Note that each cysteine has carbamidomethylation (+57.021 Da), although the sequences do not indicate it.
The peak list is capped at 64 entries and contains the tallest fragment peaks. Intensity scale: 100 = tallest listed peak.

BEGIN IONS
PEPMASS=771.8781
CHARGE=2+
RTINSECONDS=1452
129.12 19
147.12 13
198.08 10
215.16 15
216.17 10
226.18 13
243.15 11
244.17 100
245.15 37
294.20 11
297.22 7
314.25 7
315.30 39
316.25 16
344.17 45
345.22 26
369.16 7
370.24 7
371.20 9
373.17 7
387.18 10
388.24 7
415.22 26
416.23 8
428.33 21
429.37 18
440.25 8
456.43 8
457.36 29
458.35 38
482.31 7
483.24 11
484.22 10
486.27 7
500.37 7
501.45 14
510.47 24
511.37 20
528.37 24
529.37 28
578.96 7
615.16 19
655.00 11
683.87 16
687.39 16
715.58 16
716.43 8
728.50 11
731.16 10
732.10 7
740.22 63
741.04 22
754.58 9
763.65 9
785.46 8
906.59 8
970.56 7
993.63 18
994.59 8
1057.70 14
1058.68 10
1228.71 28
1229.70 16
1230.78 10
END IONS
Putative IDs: {"IGSEVSGKFDASAM[Oxidation]K": "99%"}
Calculated mass: 1541.7396 Da; Error: +1.4 ppm; Protein match: Eukaryotic porin protein (TGME49_263300, A0A125YUK0); Precursor neutral mass: 1541.742 Da; Residues the ladder does not order: G2-E4, F9-A13
Peak assignments: 129.12 (y1-H2O), 147.12 (y1), 294.20 (y2), 369.16 (b4-H2O), 387.18 (b4), 457.36 (y8 2+), 458.35 (a5), 486.27 (b5), 529.37 (y10 2+), 578.96 (y11 2+), 715.58 (y14 2+), 785.46 (y7), 970.56 (y9), 1057.70 (y10), 1058.68 (y10 isotope)

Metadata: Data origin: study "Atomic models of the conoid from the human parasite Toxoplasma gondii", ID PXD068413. The sample was sourced from Toxoplasma gondii. Cryo-EM structures of the Toxoplasma gondii conoid complexes were determined and conoid proteins identified. Proteomics of isolated conoid preparations (gel-separated, pooled sections) supported protein identification; a single run is deposited. Enzymatic digestion was performed using trypsin. Run on Orbitrap Eclipse. MS2 resolution: low (0.5 m/z tolerance).